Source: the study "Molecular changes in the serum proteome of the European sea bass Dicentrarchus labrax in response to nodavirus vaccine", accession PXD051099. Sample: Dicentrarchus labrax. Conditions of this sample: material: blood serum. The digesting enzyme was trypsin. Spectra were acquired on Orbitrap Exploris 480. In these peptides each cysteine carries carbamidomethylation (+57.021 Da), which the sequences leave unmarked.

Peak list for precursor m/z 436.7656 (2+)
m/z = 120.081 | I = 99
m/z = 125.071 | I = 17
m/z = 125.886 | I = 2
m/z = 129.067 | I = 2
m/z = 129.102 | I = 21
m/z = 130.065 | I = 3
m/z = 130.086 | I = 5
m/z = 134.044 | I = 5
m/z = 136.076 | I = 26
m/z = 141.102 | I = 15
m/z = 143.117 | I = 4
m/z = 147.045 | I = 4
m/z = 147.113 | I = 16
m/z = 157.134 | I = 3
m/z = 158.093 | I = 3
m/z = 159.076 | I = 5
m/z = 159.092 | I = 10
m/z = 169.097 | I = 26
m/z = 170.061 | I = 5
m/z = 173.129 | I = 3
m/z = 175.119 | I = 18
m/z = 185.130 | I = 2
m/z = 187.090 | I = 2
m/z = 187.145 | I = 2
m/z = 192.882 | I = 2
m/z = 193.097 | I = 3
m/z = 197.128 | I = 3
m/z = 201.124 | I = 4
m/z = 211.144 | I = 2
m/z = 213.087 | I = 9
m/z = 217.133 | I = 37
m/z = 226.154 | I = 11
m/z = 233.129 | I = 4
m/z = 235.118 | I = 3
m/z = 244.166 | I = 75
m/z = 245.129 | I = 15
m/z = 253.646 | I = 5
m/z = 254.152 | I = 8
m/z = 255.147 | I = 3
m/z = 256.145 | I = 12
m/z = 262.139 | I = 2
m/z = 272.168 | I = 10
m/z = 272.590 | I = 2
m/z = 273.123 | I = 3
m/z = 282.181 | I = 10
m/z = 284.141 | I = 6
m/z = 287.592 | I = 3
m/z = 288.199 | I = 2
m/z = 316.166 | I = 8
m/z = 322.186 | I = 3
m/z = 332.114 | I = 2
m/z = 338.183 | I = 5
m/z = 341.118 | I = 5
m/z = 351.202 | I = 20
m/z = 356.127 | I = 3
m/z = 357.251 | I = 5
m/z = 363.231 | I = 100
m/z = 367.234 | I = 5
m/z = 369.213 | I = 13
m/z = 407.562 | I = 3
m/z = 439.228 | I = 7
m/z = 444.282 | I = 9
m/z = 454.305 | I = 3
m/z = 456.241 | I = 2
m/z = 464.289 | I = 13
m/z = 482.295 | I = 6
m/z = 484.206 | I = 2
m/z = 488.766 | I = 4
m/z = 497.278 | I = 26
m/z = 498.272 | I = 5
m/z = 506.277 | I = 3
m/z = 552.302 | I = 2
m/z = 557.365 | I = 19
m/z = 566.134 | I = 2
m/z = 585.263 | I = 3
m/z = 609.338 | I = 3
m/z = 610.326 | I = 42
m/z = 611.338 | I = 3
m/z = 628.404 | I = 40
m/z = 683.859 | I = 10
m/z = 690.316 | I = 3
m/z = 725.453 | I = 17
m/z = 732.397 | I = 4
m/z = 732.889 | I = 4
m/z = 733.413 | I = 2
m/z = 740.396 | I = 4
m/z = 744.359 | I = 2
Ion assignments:
147.113  y1 +K
244.166  y2 +P
357.251  y3 +I
444.282  y4 +S
557.365  y5 +I
628.404  y6 +A
725.453  y7 +P
363.231  y7++
245.129  b2 +FP
316.166  b3 +A
129.102  y1-H2O
130.086  y1-NH3
226.154  y2-H2O
498.272  b5-H2O
217.133  a2
141.102  internal PA-CO
157.134  internal AI-CO
169.097  internal PA
173.129  internal IS-CO
185.130  internal AI
201.124  internal IS
211.144  internal IP
282.181  internal PAI
369.213  internal PAIS
482.295  internal PAISI
120.081  imm. F
Potential peptides:
1. FPAISIPK: 0.99
Mods: none | Calculated monoisotopic mass: 871.5167 Da | Matched intensity: 60% | Bond coverage: 7 of 7 | From protein: Apolipoprotein Ba (apoba, A0A8C4DSJ0) | Precursor neutral mass: 871.517 Da | Residues whose order the peaks leave open: none